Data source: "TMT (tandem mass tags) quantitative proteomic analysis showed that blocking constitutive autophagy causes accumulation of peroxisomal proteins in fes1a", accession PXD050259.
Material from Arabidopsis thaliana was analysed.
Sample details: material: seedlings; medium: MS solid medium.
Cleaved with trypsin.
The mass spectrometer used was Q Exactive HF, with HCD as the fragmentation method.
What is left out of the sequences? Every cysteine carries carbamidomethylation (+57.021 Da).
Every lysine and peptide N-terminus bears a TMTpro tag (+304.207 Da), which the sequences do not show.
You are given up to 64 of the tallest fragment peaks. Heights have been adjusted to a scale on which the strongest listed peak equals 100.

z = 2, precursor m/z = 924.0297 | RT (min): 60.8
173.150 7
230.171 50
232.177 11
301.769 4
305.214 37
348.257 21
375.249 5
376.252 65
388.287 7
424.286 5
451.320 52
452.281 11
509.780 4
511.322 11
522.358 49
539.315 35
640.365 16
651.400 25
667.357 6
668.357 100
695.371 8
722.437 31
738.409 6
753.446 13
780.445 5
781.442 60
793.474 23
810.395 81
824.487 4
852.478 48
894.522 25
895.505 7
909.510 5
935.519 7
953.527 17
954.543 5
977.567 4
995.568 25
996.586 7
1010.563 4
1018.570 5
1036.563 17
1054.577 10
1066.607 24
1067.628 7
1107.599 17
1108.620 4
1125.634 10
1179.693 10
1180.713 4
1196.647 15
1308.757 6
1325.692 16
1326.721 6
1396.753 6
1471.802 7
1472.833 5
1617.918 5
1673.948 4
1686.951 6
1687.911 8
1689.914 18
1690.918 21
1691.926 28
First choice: AYEIATTAAEAK
How sure: probable, 90%
Also possible: -
PTMs: only the fixed ones | Precursor error: +6.2 ppm | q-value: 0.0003 | Observed mass: 1846.045 Da
Fragment annotation: y1 = 451.320, y2 = 522.358, y3 = 651.400, y4 = 722.437, y5 = 793.474, y6 = 894.522, y7 = 995.568, y8 = 1066.607, y9 = 1179.693, y11 = 1471.802, b1 = 376.252, b2 = 539.315, b3 = 668.357, b4 = 781.442, b5 = 852.478, b6 = 953.527, b7 = 1054.577, b9 = 1196.647, b10 = 1325.692, y7-H2O = 977.567, b6-H2O = 935.519, b7-H2O = 1036.563, b8-H2O = 1107.599, a1 = 348.257, a2 = 511.322, a3 = 640.365, a4 = 753.446, a5 = 824.487, tag ion = 305.214